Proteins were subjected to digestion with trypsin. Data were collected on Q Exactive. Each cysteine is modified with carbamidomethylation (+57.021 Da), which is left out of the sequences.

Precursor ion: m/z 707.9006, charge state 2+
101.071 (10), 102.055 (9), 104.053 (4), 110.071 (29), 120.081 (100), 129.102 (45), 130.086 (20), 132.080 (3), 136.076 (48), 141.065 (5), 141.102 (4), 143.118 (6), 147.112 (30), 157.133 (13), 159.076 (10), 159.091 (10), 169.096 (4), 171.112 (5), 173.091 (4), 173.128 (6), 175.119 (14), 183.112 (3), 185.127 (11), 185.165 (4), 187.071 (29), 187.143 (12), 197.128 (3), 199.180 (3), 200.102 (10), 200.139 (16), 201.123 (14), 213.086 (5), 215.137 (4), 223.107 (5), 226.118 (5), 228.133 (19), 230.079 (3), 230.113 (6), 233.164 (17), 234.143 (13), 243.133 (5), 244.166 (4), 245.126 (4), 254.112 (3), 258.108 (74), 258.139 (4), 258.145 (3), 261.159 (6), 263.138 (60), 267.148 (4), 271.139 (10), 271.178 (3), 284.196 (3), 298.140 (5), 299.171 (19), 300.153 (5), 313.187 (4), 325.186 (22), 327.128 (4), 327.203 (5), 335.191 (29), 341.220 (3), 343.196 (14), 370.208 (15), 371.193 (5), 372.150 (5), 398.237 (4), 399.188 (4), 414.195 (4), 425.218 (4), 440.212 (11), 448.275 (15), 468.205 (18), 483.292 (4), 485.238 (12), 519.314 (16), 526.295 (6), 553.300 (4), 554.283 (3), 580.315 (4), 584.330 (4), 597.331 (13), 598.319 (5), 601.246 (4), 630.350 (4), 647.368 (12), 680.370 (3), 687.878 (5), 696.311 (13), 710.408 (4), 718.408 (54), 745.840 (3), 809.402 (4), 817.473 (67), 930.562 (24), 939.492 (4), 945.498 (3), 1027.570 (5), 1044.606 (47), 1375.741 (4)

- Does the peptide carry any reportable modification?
  No, none.

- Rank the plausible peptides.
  {"ADAINIVAQAITSK": "99%"}

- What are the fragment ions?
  {"101.071": "imm(Q)", "129.102": "y1-H2O+", "130.086": "y1-NH3+", "147.112": "y1+", "159.076": "a2+", "187.071": "b2+", "230.113": "a3+", "234.143": "y2+", "258.108": "b3+", "271.139": "int. AQA", "284.196": "int. IVA", "299.171": "int. AIN", "300.153": "int. DAI", "313.187": "int. QAI", "327.203": "int. NIV", "335.191": "y3+", "341.220": "int. INI", "343.196": "a4+", "370.208": "int. VAQA", "371.193": "b4+", "398.237": "int. NIVA", "414.195": "int. DAIN", "448.275": "y4+", "468.205": "b5-NH3+", "485.238": "b5+", "519.314": "y5+", "580.315": "b6-H2O+", "598.319": "b6+", "630.350": "y6-NH3+", "647.368": "y6+", "680.370": "b7-NH3+", "718.408": "y7+", "817.473": "y8+", "930.562": "y9+", "1027.570": "y10-NH3+", "1044.606": "y10+"}